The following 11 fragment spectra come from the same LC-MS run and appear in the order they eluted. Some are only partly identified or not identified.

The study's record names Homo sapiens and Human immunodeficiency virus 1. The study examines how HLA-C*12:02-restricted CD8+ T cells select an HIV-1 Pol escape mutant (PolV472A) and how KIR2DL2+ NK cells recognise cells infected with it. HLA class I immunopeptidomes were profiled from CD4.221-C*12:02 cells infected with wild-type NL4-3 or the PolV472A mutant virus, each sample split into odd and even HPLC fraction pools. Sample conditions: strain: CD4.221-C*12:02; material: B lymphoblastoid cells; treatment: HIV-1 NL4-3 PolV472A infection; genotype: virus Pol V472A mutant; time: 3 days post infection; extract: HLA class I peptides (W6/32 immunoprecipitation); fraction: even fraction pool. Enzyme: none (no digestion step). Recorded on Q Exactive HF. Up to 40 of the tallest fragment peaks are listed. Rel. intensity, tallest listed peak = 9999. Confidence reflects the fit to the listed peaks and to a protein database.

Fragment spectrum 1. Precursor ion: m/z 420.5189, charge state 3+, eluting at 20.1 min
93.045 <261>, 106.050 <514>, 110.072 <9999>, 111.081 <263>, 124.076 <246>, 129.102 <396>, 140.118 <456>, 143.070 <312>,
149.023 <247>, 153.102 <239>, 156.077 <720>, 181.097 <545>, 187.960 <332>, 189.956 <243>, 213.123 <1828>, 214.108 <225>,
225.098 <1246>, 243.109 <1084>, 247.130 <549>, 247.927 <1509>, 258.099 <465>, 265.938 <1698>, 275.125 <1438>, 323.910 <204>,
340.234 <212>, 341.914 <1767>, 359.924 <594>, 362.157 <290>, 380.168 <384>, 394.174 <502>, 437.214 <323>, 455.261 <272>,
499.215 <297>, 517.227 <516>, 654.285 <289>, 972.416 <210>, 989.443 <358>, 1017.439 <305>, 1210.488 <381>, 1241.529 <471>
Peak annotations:
| m/z | ion |
|---|---|
| 110.07 | imm. H |
| 156.08 | y1 |
| 225.10 | y2-H2O |
| 243.11 | y2 |
| 247.13 | a2 |
| 275.13 | b2 |
| 362.16 | y3-H2O |
| 380.17 | y3 |
| 394.17 | b3-H2O |
| 989.44 | a8 |
| 1017.44 | b8 |
Interpretation: HHHHHHGHSH
Match confidence: 85%
Lower-ranked matches: anything else - 15%

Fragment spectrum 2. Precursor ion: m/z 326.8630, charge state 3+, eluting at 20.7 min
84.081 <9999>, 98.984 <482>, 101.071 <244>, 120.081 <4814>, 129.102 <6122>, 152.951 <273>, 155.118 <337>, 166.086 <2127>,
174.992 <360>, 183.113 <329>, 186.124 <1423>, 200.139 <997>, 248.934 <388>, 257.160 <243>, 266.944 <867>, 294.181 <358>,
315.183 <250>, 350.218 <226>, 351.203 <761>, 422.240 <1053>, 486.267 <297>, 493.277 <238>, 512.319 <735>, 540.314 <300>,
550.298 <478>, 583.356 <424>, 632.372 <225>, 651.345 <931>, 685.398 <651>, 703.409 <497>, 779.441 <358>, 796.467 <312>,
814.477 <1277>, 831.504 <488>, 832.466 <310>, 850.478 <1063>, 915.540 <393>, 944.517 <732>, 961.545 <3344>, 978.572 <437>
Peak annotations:
| m/z | ion |
|---|---|
| 84.08 | imm. K-NH3 |
| 120.08 | imm. F |
| 166.09 | y1 |
| 183.11 | b2-NH3 |
| 200.14 | b2 |
| 257.16 | int AGK |
| 294.18 | y2 |
| 351.20 | y3 |
| 422.24 | y4 |
| 493.28 | y5 |
| 540.31 | b6-NH3 |
| 550.30 | y6 |
| 651.35 | y7 |
| 685.40 | b8 |
| 779.44 | y8 |
| 796.47 | b9-NH3 |
| 832.47 | y9-H2O |
| 850.48 | y9 |
| 978.57 | prec |
Interpretation: KAKTGAAGKF
Match confidence: 99%
Lower-ranked matches: none

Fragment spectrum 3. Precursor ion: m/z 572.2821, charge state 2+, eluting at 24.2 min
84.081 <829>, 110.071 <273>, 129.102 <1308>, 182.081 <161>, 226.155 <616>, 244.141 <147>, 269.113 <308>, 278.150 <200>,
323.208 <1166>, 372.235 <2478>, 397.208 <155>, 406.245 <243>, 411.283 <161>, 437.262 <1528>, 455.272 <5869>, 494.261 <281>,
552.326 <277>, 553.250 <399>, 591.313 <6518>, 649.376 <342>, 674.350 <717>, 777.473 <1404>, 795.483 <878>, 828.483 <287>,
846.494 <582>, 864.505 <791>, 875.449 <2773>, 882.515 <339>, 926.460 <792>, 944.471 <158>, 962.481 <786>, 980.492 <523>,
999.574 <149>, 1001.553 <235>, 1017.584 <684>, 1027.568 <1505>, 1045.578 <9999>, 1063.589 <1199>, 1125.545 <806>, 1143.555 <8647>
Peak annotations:
| m/z | ion |
|---|---|
| 84.08 | imm. K-NH3 |
| 182.08 | y1 |
| 269.11 | y2 |
| 397.21 | y3 |
| 494.26 | y4 |
| 875.45 | b7 |
| 944.47 | b8-H2O |
| 962.48 | b8 |
| 1143.56 | prec |
Interpretation: RAFQM[Oxidation]PKSY
Match confidence: 45%
Lower-ranked matches: anything else - 55%

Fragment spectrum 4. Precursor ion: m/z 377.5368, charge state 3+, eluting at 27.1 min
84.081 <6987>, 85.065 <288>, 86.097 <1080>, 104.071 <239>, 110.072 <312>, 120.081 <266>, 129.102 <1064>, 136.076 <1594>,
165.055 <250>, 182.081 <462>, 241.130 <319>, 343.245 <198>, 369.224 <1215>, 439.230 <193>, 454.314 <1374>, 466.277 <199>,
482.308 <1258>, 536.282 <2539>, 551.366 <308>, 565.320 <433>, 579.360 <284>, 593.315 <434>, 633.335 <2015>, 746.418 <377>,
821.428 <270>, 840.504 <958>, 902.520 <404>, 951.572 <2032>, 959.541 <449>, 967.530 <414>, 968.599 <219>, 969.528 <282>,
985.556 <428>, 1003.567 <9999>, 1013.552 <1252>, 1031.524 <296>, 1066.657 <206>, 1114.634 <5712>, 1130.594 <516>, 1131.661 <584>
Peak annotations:
| m/z | ion |
|---|---|
| 84.08 | imm. K-NH3 |
| 86.10 | imm. L/I |
| 110.07 | imm. H |
| 136.08 | imm. Y |
| 182.08 | y1 |
| 439.23 | b4-NH3 |
| 565.32 | a5 |
| 593.32 | b5 |
| 821.43 | b7 |
| 1031.52 | y8 |
| 1130.59 | prec |
Interpretation: VAREHIDKY
Match confidence: 90%
Lower-ranked matches: none
Probably co-isolated: KTRIPPRTY (3+, m/z 377.89): y4 536.28, y5 633.34, y6 746.42, y7 902.52, y8 1003.57

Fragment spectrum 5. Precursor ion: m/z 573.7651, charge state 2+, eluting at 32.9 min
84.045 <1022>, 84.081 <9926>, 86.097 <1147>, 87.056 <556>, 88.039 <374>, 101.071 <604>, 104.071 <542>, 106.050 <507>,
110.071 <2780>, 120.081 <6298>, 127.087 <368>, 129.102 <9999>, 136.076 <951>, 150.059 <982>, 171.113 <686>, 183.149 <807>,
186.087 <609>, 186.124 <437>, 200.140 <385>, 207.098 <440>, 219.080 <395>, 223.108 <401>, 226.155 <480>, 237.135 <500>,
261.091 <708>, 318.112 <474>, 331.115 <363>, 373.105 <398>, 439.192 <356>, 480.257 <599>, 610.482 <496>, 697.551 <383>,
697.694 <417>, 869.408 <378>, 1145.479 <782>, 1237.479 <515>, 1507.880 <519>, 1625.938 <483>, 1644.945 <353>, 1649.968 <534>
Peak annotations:
| m/z | ion |
|---|---|
| 84.05 | imm. Q-NH3 |
| 101.07 | imm. Q |
| 110.07 | imm. H |
| 150.06 | y1 |
| 261.09 | y2-NH3 |
| 318.11 | y3-NH3 |
| 480.26 | b5 |
| 869.41 | b10 |
Interpretation: SVHGVSTSGGQM
Match confidence: 90%
Lower-ranked matches: none

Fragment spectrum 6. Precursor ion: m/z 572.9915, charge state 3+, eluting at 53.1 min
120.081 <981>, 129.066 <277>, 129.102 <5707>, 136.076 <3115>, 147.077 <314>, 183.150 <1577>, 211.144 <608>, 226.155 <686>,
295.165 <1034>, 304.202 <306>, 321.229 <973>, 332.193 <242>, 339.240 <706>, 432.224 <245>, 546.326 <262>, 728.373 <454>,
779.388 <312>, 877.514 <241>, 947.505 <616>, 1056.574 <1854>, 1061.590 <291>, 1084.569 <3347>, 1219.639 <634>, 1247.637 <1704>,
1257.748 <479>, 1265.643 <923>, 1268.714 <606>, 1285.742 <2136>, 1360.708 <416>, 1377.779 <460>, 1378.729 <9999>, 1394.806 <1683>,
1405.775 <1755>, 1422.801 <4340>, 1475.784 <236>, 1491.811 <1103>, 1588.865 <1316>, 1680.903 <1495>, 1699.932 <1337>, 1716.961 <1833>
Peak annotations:
| m/z | ion |
|---|---|
| 120.08 | imm. F |
| 136.08 | imm. Y |
| 183.15 | int PI-CO |
| 211.14 | int PI |
| 226.16 | b2 |
| 295.17 | y2 |
| 321.23 | b3-H2O |
| 339.24 | b3 |
| 432.22 | y3 |
| 1061.59 | y8 |
| 1257.75 | a11 |
| 1268.71 | b11-NH3 |
| 1285.74 | b11 |
| 1378.73 | y11 |
| 1394.81 | a12 |
| 1405.78 | b12-NH3 |
| 1422.80 | b12 |
| 1491.81 | y12 |
| 1588.87 | y13 |
| 1716.96 | prec |
Interpretation: KPIPGYIVRNFHYL
Match confidence: 90%
Lower-ranked matches: none

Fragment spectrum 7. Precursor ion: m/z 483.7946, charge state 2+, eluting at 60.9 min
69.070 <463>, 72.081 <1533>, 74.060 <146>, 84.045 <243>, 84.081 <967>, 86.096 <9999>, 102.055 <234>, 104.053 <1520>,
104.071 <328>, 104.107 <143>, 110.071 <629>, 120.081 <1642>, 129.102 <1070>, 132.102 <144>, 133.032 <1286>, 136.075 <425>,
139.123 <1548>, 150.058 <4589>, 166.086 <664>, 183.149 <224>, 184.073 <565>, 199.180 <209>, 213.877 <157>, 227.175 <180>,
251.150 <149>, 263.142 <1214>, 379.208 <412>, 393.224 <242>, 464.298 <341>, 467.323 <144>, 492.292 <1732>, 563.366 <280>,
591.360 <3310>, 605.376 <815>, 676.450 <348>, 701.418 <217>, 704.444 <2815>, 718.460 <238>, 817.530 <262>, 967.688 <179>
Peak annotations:
| m/z | ion |
|---|---|
| 72.08 | imm. V |
| 86.10 | imm. L/I |
| 104.05 | imm. M |
| 110.07 | imm. H |
| 150.06 | y1 |
| 199.18 | int II-CO |
| 227.18 | int II |
| 251.15 | int HL |
| 263.14 | y2 |
| 379.21 | b4 |
| 393.22 | int AAHL |
| 464.30 | a5 |
| 492.29 | b5 |
| 563.37 | a6 |
| 591.36 | b6 |
| 676.45 | a7 |
| 704.44 | b7 |
| 817.53 | b8 |
Interpretation: VAAHLVIIM
Match confidence: 90%
Lower-ranked matches: none

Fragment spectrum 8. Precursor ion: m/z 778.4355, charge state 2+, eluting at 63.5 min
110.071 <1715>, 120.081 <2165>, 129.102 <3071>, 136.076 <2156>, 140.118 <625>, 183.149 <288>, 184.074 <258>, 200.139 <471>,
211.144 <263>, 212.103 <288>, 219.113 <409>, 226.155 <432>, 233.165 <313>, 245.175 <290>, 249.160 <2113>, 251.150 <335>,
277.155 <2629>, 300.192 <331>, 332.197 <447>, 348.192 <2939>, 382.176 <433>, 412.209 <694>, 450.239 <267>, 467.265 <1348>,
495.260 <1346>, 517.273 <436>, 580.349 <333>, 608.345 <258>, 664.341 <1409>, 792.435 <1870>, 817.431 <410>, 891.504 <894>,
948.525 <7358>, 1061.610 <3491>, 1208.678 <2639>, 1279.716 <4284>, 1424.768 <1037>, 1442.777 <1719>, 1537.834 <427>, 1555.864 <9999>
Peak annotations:
| m/z | ion |
|---|---|
| 120.08 | imm. F |
| 136.08 | imm. Y |
| 219.11 | int AF |
| 249.16 | a2 |
| 277.16 | b2 |
| 332.20 | int AFI |
| 348.19 | b3 |
| 382.18 | int YAF |
| 467.27 | a4 |
| 495.26 | b4 |
| 517.27 | y4 |
| 580.35 | a5 |
| 608.35 | b5 |
| 664.34 | y5 |
| 792.44 | y6 |
| 891.50 | y7 |
| 948.53 | y8 |
| 1061.61 | y9 |
| 1208.68 | y10 |
| 1279.72 | y11 |
| 1424.77 | b12 |
| 1442.78 | y12 |
| 1555.86 | prec |
Interpretation: LYAFIGVKFRNDL
Match confidence: 99%
Lower-ranked matches: none

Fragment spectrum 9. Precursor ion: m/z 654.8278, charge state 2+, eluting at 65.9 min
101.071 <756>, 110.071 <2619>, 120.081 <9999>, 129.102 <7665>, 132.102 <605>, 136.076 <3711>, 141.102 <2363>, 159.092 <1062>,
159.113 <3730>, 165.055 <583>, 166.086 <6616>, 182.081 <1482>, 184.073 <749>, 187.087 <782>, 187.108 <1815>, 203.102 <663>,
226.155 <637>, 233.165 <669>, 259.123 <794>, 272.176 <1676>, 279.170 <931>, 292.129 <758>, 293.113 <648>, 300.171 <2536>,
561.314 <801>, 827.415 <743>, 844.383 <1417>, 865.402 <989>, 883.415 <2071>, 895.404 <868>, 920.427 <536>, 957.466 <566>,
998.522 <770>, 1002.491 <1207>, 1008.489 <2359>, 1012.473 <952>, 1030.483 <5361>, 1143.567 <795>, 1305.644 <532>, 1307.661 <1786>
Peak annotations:
| m/z | ion |
|---|---|
| 110.07 | imm. H |
| 120.08 | imm. F |
| 159.11 | a2 |
| 166.09 | y1 |
| 187.11 | b2 |
| 279.17 | y2 |
| 865.40 | b8-H2O |
| 883.42 | b8 |
| 1002.49 | a9 |
| 1012.47 | b9-H2O |
| 1030.48 | b9 |
| 1143.57 | b10 |
Interpretation: SVIESHTEFIF
Match confidence: 85%
Lower-ranked matches: anything else - 15%

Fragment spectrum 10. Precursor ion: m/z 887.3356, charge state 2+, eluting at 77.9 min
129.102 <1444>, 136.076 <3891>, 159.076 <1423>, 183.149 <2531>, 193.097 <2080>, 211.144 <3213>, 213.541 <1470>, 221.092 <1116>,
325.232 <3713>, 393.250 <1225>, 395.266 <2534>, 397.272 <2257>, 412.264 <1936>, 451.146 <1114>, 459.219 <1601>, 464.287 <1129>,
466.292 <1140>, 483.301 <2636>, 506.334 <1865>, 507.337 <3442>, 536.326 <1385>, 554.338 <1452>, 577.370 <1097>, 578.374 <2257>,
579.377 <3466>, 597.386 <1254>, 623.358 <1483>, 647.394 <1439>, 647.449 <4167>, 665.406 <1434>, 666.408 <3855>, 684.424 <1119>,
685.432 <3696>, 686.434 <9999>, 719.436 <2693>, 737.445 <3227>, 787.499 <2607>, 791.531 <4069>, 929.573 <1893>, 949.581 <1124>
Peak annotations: no assignments
Interpretation: no confident match

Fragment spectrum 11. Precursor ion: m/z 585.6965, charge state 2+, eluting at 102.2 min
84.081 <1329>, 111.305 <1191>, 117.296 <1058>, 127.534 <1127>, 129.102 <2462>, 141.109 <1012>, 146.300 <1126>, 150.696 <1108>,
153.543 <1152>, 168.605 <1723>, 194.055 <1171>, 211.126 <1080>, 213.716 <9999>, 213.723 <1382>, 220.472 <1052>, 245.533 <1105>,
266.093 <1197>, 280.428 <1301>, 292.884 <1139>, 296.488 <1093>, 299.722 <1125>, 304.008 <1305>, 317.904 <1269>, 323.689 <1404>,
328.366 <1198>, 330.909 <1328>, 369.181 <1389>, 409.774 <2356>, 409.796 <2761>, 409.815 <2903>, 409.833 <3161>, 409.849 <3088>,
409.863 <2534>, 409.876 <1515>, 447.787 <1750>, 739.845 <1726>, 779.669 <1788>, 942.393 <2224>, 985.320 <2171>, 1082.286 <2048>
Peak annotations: no assignments
Interpretation: unknown